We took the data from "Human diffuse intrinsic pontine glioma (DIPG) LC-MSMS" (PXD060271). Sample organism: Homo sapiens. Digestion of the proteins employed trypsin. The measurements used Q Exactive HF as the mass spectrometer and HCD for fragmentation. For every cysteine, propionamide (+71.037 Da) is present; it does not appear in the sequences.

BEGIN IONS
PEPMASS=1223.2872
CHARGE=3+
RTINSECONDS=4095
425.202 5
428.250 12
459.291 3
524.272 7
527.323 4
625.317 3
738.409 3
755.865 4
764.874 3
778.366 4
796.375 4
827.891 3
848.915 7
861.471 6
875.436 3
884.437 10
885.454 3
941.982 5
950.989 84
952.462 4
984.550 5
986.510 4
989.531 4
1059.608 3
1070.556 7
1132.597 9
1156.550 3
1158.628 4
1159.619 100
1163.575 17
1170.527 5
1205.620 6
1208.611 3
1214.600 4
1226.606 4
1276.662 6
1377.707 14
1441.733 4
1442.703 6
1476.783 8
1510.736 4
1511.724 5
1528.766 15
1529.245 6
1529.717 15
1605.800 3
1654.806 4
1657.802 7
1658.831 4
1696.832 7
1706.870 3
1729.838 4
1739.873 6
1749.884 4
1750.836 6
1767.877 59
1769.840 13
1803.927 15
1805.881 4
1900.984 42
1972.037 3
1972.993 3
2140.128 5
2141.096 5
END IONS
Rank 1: LPSNSLGFTATHNTSPAAPPTEVTICQSSEVSKPK
Confidence in the match: fairly high
Modifications: only the fixed ones | Chemical formula: C158H255N43O55S | Monoisotopic mass: 3666.8199 Da | Bond coverage: 15 of 34 | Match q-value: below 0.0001 | From protein: Regulation of nuclear pre-mRNA domain-containing protein 2 (RPRD2, Q5VT52) | Observed mass: 3666.840 Da | Residues the ladder does not order: L1-H12, N13-T14, P16-A17, S28-V31, S32-K35
Explained peaks:
950.989 → y(17)++
1767.877 → b(18)
1900.984 → y(17)
1163.575 → y(10)
1528.766 → b(15)
1803.927 → y(16)
1377.707 → y(12)
884.437 → b(18)++
1476.783 → y(13)
1070.556 → y(20)++
1696.832 → b(17)
524.272 → int PPTEV
848.915 → b(17)++
1276.662 → y(11)
1750.836 → b(18)-NH3
861.471 → y(8)
1739.873 → a(18)
425.202 → int PPTE
2140.128 → y(20)
1511.724 → b(15)-NH3
941.982 → y(17)-H2O++
989.531 → y(9)
1510.736 → b(15)-H2O
986.510 → y(18)++
755.865 → b(15)-H2O++
1226.606 → b(12)
1749.884 → b(18)-H2O
1441.733 → b(14)
1208.611 → b(12)-H2O
625.317 → int PPTEVT
1605.800 → y(14)
1972.037 → y(18)
764.874 → b(15)++
875.436 → b(18)-H2O++
459.291 → y(4)
1706.870 → y(15)